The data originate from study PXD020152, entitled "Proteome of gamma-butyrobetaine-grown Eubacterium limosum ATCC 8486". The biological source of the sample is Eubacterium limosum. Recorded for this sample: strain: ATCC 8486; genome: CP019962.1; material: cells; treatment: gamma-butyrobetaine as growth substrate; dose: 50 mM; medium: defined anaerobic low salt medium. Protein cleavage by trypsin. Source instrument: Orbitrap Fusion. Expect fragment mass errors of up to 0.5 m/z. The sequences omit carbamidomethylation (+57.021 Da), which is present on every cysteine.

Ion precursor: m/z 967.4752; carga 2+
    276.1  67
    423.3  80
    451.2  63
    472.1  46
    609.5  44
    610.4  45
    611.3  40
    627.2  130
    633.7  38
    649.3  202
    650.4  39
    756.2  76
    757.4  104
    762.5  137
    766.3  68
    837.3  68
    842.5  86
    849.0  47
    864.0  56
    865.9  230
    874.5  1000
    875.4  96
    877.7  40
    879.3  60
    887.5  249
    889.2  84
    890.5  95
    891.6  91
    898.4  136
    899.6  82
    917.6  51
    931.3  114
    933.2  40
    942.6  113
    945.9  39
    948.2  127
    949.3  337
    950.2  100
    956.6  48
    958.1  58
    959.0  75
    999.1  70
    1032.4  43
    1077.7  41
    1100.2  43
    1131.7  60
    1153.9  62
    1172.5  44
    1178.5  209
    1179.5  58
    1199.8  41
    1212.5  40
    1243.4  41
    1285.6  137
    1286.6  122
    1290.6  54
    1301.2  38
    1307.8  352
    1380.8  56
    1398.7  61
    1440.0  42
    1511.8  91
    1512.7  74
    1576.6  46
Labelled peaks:
- 276.1: y2+
- 423.3: y3+
- 627.2: b6+
- 649.3: y5+
- 650.4: y5+ 13C
- 762.5: y6+
- 874.5: y15++ or y7-NH3+
- 891.6: y7+
- 1077.7: y9+
- 1172.5: b11+
- 1178.5: y10+
- 1179.5: y10+ 13C
- 1285.6: b12+
- 1286.6: b12+ 13C
- 1290.6: y11-NH3+
- 1307.8: y11+
- 1380.8: b13-H2O+
- 1398.7: b13+
- 1511.8: b14+
- 1512.7: b14+ 13C
Assignment: VSPDDIETDAEILLM(ox)TR
Reliability: confident
Chemical formula: C81H136N20O32S | Matched intensity: 47% | Backbone bonds with an ion: 9 of 16 | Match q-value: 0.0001